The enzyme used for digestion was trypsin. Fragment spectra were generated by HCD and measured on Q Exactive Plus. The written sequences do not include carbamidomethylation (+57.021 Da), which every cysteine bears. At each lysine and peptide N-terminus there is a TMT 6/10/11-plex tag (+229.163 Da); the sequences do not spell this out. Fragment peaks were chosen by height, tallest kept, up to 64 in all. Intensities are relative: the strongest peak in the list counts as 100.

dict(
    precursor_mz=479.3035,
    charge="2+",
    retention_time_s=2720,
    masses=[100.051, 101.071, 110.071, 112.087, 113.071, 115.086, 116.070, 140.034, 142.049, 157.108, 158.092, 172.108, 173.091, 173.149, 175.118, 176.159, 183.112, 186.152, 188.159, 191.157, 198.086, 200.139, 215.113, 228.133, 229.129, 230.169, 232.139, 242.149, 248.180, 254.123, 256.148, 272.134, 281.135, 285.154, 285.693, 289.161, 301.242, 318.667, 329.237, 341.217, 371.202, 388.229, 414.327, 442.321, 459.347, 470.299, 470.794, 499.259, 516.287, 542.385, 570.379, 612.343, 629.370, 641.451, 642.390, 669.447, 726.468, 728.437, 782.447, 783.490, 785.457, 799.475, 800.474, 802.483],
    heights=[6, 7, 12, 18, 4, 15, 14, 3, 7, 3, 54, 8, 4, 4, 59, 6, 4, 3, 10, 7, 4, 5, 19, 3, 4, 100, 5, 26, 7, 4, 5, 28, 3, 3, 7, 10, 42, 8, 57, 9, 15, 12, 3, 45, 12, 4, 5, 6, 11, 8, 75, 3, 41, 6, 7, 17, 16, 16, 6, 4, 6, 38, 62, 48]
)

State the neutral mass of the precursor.
The m/z less the proton mass (1.00728), all multiplied by 2, is 956.592 Da.

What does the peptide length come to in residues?
It has 7 residues.

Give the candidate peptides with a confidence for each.
VLQVGGR (near certain, 99%)

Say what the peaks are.
y1 +R = 175.118, y2 +G = 232.139, y3 +G = 289.161, y4 +V = 388.229, y5 +Q = 516.287, y6 +L = 629.370, b1 +V = 329.237, b2 +L = 442.321, b3 +Q = 570.379, b4 +V = 669.447, b5 +G = 726.468, b6 +G = 783.490, y1-18 = 157.108, y1-17 = 158.092, y2-17 = 215.113, y3-17 = 272.134, y4-17 = 371.202, y5-17 = 499.259, y6-17 = 612.343, a1 = 301.242, a2 = 414.327, a3 = 542.385, a4 = 641.451, prec-18^2 = 470.299, prec-17^2 = 470.794, internal QV-28 = 200.139, internal QV = 228.133, internal LQ = 242.149, internal QVG = 285.154, internal LQV = 341.217, immonium Q = 101.071, immonium R-17 = 112.087, whole tag = 230.169

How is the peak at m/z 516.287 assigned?
That peak, m/z 516.287, is y5: the last 5 residues (QVGGR), charge 1+.

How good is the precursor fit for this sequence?
With a calculated m/z of 479.3058, the error comes to -4.8 ppm.

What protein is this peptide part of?
eEF1A lysine and N-terminal methyltransferase (Mettl13, Q91YR5), residues 149 to 155.

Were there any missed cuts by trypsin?
Count: 0.